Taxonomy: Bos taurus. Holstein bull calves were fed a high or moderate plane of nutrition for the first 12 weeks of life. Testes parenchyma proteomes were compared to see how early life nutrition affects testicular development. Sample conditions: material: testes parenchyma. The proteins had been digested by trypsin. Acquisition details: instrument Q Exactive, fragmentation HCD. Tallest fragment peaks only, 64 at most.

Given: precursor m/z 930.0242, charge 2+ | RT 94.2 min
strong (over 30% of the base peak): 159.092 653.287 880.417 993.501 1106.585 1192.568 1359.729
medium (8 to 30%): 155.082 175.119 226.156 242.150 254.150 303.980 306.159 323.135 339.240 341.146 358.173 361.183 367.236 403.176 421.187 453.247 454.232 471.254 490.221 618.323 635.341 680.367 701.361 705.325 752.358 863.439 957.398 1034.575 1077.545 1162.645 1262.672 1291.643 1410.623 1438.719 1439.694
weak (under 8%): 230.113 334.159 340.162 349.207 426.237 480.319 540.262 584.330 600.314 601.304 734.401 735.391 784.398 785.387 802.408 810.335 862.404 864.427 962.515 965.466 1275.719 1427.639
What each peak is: 175.12 is y1 +R | 1034.58 is y9 | 1162.65 is y10 +Q | 1275.72 is y11 +L | 584.33 is b5
Candidates: {"ELIEVLQPLIAEHQAR": 0.90}
Mods: none | Chemical formula: C83H139N23O25 | Precursor error: +1.4 ppm | Backbone bonds with an ion: 4 of 15 | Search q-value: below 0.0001 | Observed mass: 1858.034 Da